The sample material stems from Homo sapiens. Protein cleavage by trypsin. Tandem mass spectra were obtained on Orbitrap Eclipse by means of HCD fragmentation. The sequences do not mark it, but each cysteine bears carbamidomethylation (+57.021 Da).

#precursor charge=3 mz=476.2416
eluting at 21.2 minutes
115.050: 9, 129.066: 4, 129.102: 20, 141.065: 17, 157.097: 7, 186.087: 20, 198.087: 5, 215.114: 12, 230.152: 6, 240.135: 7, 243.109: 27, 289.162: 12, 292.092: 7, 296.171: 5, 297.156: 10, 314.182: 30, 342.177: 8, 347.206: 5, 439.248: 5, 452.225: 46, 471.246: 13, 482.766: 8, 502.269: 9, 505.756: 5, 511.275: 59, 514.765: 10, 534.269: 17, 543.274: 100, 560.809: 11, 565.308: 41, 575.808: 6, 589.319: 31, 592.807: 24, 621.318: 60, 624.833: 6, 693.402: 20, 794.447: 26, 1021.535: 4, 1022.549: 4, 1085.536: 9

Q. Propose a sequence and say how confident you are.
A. GGAGVGSM[+15.9949]TKIYGGR
Confidence in the match: very strong, 99%

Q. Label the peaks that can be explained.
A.
| m/z | ion |
|---|---|
| 543.274 | y10++ |
| 621.318 | y12++ |
| 511.275 | y10-CH4SO++ |
| 452.225 | y4 |
| 565.308 | y5 |
| 589.319 | y12-CH4SO++ |
| 314.182 | a5 |
| 243.109 | b4 |
| 794.447 | y7 |
| 592.807 | y11++ |
| 129.102 | int. GV-CO |
| 186.087 | b3 |
| 693.402 | y6 |
| 534.269 | y10-H2O++ |
| 471.246 | y8++ |
| 215.114 | y2-NH3 |
| 289.162 | y3 |
| 560.809 | y11-CH4SO++ |
| 514.765 | y9++ |
| 115.050 | b2 |
| 1085.536 | y10 |
| 342.177 | b5 |
| 482.766 | y9-CH4SO++ |
| 157.097 | int. GV |
| 230.152 | int. TK |
| 505.756 | y9-H2O++ |
| 439.248 | y8-CH4SO++ |
| 347.206 | y6++ |
| 129.066 | int. GA |
| 1021.535 | y10-CH4SO |

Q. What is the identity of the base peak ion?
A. The signal at m/z 543.274 corresponds to y10++, namely the last 10 residues (GSMTKIYGGR), charge 2+.